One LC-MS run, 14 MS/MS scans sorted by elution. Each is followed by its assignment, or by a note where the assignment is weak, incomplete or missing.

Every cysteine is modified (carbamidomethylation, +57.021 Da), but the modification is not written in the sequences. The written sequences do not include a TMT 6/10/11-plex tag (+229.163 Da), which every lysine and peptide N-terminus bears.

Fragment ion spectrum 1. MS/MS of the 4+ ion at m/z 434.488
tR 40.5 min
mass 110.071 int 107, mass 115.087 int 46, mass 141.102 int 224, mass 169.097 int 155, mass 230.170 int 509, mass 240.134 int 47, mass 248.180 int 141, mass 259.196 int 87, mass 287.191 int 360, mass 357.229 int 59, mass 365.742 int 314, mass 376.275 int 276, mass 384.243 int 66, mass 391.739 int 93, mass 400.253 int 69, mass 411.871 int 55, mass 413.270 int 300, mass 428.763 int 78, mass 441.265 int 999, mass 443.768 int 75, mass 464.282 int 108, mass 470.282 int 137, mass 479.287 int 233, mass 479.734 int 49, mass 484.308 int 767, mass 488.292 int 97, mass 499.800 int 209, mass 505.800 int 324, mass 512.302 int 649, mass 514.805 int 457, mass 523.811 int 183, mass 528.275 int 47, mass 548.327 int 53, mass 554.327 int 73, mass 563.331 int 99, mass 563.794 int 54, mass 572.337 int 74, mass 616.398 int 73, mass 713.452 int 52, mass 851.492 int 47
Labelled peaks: 376.275: y1 +K, 365.742: y4^2 +PTR, 528.275: y7^2 +ASS(+79.97), 563.794: y8^2 +A, 287.191: b1 +G, 384.243: b2 +P, 441.265: b3 +G, 512.302: b4 +A, 616.398: y3-NH3, 713.452: y4-NH3, 357.229: y4-NH3^2, 400.253: y5-H3PO4^2, 443.768: y6-H3PO4^2, 479.287: y7-H3PO4^2, 514.805: y8-H3PO4^2, 563.331: y9-H3PO4^2, 259.196: a1, 413.270: a3, 484.308: a4, 141.102: internal AP-CO, 169.097: internal AP, 240.134: internal APA, 230.170: whole tag
Candidates, best first: {"GPGAPAASS(+79.97)PTRK": "probable, 90%", "GPGAPAAS(+79.97)SPTRK": "unlikely, 5%"}
Matched intensity: 76% | Bond coverage: 8 of 12 | Observed mass: 1733.923 Da

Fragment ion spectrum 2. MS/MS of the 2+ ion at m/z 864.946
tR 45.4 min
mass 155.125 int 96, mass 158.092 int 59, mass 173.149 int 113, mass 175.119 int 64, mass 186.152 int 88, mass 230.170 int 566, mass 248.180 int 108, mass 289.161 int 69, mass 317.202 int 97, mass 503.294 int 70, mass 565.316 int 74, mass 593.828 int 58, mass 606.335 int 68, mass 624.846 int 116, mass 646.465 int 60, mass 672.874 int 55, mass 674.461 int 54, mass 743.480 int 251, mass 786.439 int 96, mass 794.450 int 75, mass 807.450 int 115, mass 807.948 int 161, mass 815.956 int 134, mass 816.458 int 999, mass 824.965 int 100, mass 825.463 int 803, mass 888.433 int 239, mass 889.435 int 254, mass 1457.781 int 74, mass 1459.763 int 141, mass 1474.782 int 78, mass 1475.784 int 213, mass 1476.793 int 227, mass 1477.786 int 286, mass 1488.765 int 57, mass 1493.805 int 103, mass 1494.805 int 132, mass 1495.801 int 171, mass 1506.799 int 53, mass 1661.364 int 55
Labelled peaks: 175.119: y1 +R, 289.161: y3 +GG, 503.294: y5 +TL, 888.433: y8 +PCQ, 317.202: b1 +S, 674.461: b2 +K, 158.092: y1-NH3, 743.480: b3-H3PO4, 646.465: a2, 815.956: parent-H3PO4^2, 230.170: whole tag, 889.435: y8 M+1
Candidates, best first: {"SKS(+79.97)PCQTLGGR": "confident, 99%"}
Matched intensity: 29% | Bond coverage: 6 of 10 | Observed mass: 1727.877 Da

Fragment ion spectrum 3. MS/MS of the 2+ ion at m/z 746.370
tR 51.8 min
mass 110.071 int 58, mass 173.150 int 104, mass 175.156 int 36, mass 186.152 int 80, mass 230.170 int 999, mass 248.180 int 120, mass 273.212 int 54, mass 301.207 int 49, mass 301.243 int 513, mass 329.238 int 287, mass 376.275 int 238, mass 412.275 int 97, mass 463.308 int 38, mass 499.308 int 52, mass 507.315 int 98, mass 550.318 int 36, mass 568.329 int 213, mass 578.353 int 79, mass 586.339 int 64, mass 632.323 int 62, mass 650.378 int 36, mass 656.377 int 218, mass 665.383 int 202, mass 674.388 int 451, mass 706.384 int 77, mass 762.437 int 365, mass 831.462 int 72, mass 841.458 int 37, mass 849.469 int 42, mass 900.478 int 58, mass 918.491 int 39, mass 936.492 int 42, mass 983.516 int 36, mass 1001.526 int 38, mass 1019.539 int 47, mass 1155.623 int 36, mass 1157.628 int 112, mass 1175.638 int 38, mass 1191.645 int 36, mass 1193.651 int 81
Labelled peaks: 376.275: y1 +K, 507.315: y2 +M, 578.353: y3 +A, 665.383: y4 +S, 762.437: y5 +P, 849.469: y6 +S, 329.238: b1 +V, 831.462: y6-H2O, 918.491: y7-H3PO4, 412.275: b2-CH4SO, 632.323: b4-H3PO4, 301.243: a1, 230.170: whole tag
Candidates, best first: {"VM(+15.99)S(+79.97)SPSAMK": "likely, 75%", "VM(+15.99)SS(+79.97)PSAMK": "unlikely, 20%"}
Observed mass: 1490.725 Da

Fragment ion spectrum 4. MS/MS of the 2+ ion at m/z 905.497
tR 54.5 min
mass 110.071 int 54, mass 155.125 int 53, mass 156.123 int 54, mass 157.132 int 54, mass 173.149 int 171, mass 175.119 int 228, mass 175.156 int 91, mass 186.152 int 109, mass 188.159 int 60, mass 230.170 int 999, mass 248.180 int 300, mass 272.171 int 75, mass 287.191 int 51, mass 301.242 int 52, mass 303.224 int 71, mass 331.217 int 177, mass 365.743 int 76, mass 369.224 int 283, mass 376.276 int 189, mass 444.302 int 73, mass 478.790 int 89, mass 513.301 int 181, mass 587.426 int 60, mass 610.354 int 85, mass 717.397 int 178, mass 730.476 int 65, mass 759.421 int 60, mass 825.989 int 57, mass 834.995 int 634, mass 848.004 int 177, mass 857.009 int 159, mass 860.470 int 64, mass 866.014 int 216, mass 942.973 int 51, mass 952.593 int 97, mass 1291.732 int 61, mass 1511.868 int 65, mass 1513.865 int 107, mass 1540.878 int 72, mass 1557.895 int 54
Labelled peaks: 175.119: y1 +R, 272.171: y2 +P, 369.224: y3 +P, 331.217: b1 +T, 444.302: b2 +L, 717.397: b5 +TGD, 303.224: a1, 230.170: whole tag
Candidates, best first: {"TLTGDVKTS(+79.97)PPR": "probable, 85%", "TLTGDVKT(+79.97)SPPR": "unlikely, 15%"}
Matched intensity: 36% | Bond coverage: 6 of 11 | Observed mass: 1808.979 Da

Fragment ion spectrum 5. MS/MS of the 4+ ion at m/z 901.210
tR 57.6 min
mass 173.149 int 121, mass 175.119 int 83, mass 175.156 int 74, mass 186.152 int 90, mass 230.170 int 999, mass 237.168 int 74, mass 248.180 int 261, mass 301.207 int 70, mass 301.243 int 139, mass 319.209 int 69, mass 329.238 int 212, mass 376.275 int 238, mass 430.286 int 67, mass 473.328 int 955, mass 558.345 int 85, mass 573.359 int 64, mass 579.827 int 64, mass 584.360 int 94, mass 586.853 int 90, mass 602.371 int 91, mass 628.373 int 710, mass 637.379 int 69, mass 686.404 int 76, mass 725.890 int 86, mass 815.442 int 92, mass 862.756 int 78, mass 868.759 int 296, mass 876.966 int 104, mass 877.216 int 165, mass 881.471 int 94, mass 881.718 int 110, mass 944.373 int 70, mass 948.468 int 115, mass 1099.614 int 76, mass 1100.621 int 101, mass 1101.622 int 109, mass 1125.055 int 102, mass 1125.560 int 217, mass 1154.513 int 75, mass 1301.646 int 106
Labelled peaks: 376.275: y1 +K, 473.328: y2 +P, 237.168: y2^2, 602.371: y3 +E, 948.468: y6 +GCE, 1125.055: y19^2, 329.238: b1 +V, 430.286: b2 +T, 558.345: b3 +Q, 686.404: b4 +Q, 815.442: b5 +E, 586.853: b6^2 +K, 725.890: b8^2 +T(+79.97)P, 584.360: y3-H2O, 628.373: b7-H3PO4^2, 301.243: a1, 230.170: whole tag, 1125.560: y19^2 M+1
Candidates, best first: {"VTQQEKT(+79.97)PPPRPSPLEAGSDGCEEPK": "probable, 85%", "VTQQEKTPPPRPS(+79.97)PLEAGSDGCEEPK": "unlikely, 5%"}
Matched intensity: 65% | Bond coverage: 12 of 25 | Observed mass: 3600.811 Da

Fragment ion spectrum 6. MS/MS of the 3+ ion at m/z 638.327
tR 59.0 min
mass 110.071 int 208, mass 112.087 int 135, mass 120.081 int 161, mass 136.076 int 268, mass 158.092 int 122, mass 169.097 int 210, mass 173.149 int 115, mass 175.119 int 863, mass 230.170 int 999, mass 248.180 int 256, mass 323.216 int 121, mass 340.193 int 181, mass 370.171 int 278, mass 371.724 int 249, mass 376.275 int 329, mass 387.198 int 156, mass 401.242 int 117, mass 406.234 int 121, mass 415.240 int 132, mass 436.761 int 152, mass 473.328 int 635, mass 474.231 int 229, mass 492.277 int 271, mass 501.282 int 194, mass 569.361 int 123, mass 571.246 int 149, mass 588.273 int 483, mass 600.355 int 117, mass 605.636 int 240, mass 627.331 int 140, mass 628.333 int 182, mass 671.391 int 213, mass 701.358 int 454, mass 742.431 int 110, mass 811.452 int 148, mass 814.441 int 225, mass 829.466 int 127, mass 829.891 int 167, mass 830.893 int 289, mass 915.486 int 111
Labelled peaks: 175.119: y1 +R, 387.198: y3 +PD, 474.231: y4 +S, 588.273: y5 +N, 701.358: y6 +L, 814.441: y7 +L, 915.486: y8 +T, 158.092: y1-NH3, 370.171: y3-NH3, 571.246: y5-NH3, 569.361: b3-NH3, 371.724: b5-H3PO4^2, 829.466: b6-H3PO4, 415.240: b6-H3PO4^2, 501.282: b8-H3PO4^2, 671.391: b11-H3PO4^2, 112.087: imm(R-NH3), 230.170: whole tag
Candidates, best first: {"RLSSS(+79.97)SATLLNSPDR": "possible, 55%", "RLSS(+79.97)SSATLLNSPDR": "unlikely, 25%", "RLS(+79.97)SSSATLLNSPDR": "unlikely, 10%", "RLSSSS(+79.97)ATLLNSPDR": "unlikely, 5%"}
Observed mass: 1911.959 Da

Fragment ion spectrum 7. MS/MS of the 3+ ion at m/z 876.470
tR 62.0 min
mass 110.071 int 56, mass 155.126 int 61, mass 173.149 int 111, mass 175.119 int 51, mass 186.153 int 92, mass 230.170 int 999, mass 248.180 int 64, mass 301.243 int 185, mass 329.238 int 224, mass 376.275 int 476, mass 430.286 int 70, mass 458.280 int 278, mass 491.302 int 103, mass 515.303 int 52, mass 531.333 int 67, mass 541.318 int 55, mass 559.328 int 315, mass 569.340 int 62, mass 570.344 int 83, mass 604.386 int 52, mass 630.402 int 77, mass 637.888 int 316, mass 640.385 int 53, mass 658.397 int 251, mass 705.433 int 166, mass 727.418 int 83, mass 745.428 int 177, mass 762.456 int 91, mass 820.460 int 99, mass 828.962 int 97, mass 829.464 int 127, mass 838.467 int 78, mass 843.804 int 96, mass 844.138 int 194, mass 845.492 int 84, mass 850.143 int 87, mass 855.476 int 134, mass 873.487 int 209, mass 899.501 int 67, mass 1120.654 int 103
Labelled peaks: 376.275: y1 +K, 491.302: y2 +D, 604.386: y3 +I, 705.433: y4 +T, 820.460: y5 +D, 637.888: y7^2 +PK, 329.238: b1 +V, 458.280: b2 +E, 559.328: b3 +T, 658.397: b4 +V, 745.428: b5 +S, 873.487: b6 +Q, 828.962: y11-H3PO4^2, 541.318: b3-H2O, 640.385: b4-H2O, 727.418: b5-H2O, 855.476: b6-H2O, 301.243: a1, 430.286: a2, 531.333: a3, 630.402: a4, 845.492: a6, 843.804: parent-H3PO4^3, 570.344: internal PKD, 899.501: internal PKDTID, 230.170: whole tag, 829.464: y11-H3PO4^2 M+1, 844.138: parent-H3PO4^3 M+1
Candidates, best first: {"VETVSQPSES(+79.97)PKDTIDK": "likely, 70%", "VETVSQPS(+79.97)ESPKDTIDK": "unlikely, 20%"}
Observed mass: 2626.388 Da

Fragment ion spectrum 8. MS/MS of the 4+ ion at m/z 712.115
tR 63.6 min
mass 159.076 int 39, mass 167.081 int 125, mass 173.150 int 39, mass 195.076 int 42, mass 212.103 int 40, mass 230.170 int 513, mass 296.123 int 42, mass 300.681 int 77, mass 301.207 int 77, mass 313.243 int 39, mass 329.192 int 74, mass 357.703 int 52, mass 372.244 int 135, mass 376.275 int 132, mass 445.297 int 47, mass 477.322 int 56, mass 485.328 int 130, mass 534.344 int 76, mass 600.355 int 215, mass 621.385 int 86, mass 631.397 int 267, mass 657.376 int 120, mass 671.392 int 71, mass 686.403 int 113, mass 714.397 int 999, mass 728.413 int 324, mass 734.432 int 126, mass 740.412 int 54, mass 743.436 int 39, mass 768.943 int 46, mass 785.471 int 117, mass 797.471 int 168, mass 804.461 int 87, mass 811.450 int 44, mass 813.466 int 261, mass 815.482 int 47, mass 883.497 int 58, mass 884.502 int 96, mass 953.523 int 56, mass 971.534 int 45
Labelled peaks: 376.275: y1 +K, 477.322: y2 +T, 534.344: y3 +G, 631.397: y4 +P, 301.207: b1 +A, 372.244: b2 +A, 485.328: b3 +L, 600.355: b4 +D, 657.376: b5 +G, 714.397: b6 +G, 813.466: b7 +V, 884.502: b8 +A, 971.534: b9 +S, 797.471: y6-H3PO4, 621.385: y8-H3PO4^2, 734.432: y10-H3PO4^2, 953.523: b9-H2O, 686.403: a6, 785.471: a7, 159.076: internal AS, 445.297: internal SK, 671.392: internal PESK, 230.170: whole tag
Candidates, best first: {"AALDGGVASAAS(+79.97)PESKPS(+79.97)PGTK": "possible, 50%", "AALDGGVASAAS(+79.97)PES(+79.97)KPSPGTK": "possible, 45%"}
Observed mass: 2844.431 Da

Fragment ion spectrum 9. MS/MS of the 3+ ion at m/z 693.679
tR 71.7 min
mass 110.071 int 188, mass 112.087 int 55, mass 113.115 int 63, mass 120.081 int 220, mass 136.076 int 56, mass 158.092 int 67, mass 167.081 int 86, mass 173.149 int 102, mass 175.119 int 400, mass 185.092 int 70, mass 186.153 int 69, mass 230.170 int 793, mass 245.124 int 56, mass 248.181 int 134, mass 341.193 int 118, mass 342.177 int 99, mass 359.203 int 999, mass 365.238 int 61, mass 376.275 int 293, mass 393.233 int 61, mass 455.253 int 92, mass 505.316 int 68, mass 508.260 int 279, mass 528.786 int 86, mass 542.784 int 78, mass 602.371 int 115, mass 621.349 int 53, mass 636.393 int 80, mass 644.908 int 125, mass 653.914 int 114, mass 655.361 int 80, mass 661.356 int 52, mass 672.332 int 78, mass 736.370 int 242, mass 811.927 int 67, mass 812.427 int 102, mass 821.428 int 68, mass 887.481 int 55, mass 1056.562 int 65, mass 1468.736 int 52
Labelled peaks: 175.119: y1 +R, 359.203: y3 +PS, 672.332: y6 +PTD, 393.233: b1 +Y, 508.260: b2 +D, 621.349: b3 +L, 736.370: b4 +D, 158.092: y1-NH3, 245.124: y2-NH3, 341.193: y3-H2O, 342.177: y3-NH3, 655.361: b7-H3PO4^2, 811.927: b10-H3PO4^2, 365.238: a1, 167.081: internal PS-H2O, 185.092: internal PS, 112.087: imm(R-NH3), 120.081: imm(F), 136.076: imm(Y), 230.170: whole tag, 812.427: b10-H3PO4^2 M+1
Candidates, best first: {"YDLDFKS(+79.97)PTDPSR": "probable, 95%"}
Matched intensity: 68% | Bond coverage: 7 of 12 | Observed mass: 2078.015 Da

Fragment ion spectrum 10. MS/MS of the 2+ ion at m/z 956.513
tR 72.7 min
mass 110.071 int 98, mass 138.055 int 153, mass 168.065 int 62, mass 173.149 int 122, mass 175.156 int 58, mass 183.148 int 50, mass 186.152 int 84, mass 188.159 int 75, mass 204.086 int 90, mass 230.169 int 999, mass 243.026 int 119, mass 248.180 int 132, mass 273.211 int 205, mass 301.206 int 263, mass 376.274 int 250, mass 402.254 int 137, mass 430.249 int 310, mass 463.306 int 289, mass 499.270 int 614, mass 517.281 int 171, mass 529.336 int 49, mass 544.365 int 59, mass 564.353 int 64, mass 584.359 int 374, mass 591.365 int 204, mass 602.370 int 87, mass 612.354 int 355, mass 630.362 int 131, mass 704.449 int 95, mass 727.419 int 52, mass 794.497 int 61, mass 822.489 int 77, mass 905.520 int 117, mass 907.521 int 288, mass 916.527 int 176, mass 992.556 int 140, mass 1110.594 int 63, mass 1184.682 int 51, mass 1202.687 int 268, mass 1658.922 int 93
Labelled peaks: 376.274: y1 +K, 463.306: y2 +S, 591.365: y3 +Q, 704.449: y4 +L, 905.520: y6 +SN, 992.556: y7 +S, 1202.687: y9 +PL, 301.206: b1 +A, 430.249: b2 +E, 1184.682: y9-H2O, 499.270: b3-H3PO4, 612.354: b4-H3PO4, 822.489: b6-H3PO4, 1110.594: b9-H3PO4, 273.211: a1, 402.254: a2, 907.521: parent-H3PO4^2, 230.169: whole tag
Candidates, best first: {"AES(+79.97)LPLSSNLQSK": "confident, 98%"}
Matched intensity: 67% | Bond coverage: 9 of 12 | Observed mass: 1911.011 Da

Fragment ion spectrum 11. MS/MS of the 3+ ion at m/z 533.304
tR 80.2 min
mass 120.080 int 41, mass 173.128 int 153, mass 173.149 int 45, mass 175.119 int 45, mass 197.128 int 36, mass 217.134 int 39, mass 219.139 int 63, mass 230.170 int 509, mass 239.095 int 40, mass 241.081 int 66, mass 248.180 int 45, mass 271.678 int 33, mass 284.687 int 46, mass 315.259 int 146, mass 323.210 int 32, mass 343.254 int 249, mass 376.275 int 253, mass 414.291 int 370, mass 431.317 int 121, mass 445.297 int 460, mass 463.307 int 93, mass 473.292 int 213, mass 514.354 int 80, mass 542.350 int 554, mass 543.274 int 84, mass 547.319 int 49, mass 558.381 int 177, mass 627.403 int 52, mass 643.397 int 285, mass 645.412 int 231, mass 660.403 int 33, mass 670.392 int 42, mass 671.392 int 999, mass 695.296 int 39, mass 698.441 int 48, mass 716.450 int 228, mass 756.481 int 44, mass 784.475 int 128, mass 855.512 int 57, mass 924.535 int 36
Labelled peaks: 376.275: y1 +K, 543.274: y2 +S(+79.97), 343.254: b1 +I, 414.291: b2 +A, 542.350: b3 +Q, 671.392: b4 +E, 784.475: b5 +I, 855.512: b6 +A, 445.297: y2-H3PO4, 558.381: y3-H3PO4, 645.412: y4-H3PO4, 323.210: y4-H3PO4^2, 716.450: y5-H3PO4, 924.535: b7-H2O, 315.259: a1, 514.354: a3, 643.397: a4, 756.481: a5, 230.170: whole tag
Candidates, best first: {"IAQEIASLS(+79.97)K": "confident, 99%"}
Matched intensity: 79% | Bond coverage: 8 of 9 | Observed mass: 1596.890 Da

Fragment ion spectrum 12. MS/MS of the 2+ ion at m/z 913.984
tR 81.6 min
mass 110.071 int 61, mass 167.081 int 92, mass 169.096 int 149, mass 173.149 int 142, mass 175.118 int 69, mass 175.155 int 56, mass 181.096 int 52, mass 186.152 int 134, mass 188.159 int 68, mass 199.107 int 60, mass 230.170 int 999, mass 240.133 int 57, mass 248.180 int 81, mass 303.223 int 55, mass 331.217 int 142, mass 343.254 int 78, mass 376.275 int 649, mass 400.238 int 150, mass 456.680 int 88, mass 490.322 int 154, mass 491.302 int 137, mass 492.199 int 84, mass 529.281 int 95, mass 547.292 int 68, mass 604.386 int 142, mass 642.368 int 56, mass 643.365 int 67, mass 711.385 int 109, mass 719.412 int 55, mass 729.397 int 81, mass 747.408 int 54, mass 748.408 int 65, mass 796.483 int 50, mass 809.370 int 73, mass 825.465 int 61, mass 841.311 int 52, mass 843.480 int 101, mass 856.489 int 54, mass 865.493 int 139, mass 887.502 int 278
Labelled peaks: 376.275: y1 +K, 491.302: y2 +D, 604.386: y3 +L, 719.412: y4 +D, 887.502: y6 +PA, 331.217: b1 +T, 400.238: b2-H3PO4, 529.281: b3-H3PO4, 642.368: b4-H3PO4, 729.397: b5-H3PO4, 809.370: b5-H2O, 303.223: a1, 230.170: whole tag
Candidates, best first: {"TS(+79.97)EISIPADLDK": "likely, 80%", "TSEIS(+79.97)IPADLDK": "unlikely, 15%"}
Observed mass: 1825.953 Da

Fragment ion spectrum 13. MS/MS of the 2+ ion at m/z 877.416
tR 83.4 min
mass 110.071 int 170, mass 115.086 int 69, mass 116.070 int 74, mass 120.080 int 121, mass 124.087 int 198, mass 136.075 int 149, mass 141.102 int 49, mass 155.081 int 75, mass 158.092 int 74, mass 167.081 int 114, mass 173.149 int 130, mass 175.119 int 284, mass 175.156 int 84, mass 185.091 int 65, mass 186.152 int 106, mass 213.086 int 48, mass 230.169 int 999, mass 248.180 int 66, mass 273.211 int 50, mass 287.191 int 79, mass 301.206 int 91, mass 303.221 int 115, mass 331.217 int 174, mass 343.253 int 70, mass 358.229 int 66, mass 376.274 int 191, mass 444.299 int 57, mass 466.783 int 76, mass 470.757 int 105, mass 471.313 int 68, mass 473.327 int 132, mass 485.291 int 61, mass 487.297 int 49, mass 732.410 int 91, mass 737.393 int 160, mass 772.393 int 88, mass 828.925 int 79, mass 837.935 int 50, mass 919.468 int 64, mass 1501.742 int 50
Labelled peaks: 175.119: y1 +R, 737.393: y6, 331.217: b1 +T, 444.299: b2 +L, 158.092: y1-NH3, 919.468: b7-H3PO4, 303.221: a1, 120.080: imm(F), 136.075: imm(Y), 230.169: whole tag
Candidates, best first: {"TLSFGS(+79.97)DLNYATR": "possible, 45%", "TLS(+79.97)FGSDLNYATR": "possible, 45%"}
Observed mass: 1752.817 Da

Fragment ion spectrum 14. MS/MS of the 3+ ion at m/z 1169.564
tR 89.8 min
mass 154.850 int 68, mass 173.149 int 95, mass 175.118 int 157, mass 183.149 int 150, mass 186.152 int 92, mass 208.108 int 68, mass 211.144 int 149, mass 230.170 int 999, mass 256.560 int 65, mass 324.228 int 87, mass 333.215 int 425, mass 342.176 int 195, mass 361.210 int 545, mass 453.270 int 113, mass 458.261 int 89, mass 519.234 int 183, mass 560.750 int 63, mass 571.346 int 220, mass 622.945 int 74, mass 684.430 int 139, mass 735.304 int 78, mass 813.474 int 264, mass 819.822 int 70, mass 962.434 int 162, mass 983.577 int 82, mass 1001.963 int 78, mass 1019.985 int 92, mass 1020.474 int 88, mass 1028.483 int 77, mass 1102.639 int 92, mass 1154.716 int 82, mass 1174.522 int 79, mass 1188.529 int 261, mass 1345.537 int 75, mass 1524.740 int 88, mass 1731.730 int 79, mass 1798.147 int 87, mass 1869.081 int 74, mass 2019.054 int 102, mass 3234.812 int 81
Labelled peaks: 175.118: y1 +R, 519.234: y4 +CPS, 735.304: y6 +SE, 962.434: y9 +AVG, 1188.529: y11 +PE, 1028.483: y19^2, 361.210: b1 +M, 458.261: b2 +P, 571.346: b3 +L, 684.430: b4 +L, 813.474: b5 +E, 983.577: b7 +LG, 342.176: y3-NH3, 1019.985: y19-NH3^2, 1524.740: y29-H3PO4^2, 333.215: a1, 183.149: internal PL-CO, 211.144: internal PL, 324.228: internal PLL, 453.270: internal PLLE, 230.170: whole tag
Candidates, best first: {"MPLLELGGETT(+79.97)PPLSTERSPEAVGSECPSR": "possible, 60%", "MPLLELGGET(+79.97)TPPLSTERSPEAVGSECPSR": "unlikely, 15%", "MPLLELGGETTPPLSTERS(+79.97)PEAVGSECPSR": "unlikely, 10%", "other": "unlikely, 15%"}
Observed mass: 3505.670 Da

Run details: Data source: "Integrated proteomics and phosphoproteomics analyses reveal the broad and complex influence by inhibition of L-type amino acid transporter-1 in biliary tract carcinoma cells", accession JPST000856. This one is from Homo sapiens. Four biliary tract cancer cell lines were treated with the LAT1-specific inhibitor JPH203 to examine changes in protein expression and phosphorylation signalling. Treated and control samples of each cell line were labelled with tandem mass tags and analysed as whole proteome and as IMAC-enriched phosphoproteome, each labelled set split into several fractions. Conditions of this sample: strain: HuCCT1; material: biliary tract cancer cells; extract: IMAC phosphopeptide enrichment. Peptides were generated by digestion with trypsin. Spectra from Q Exactive.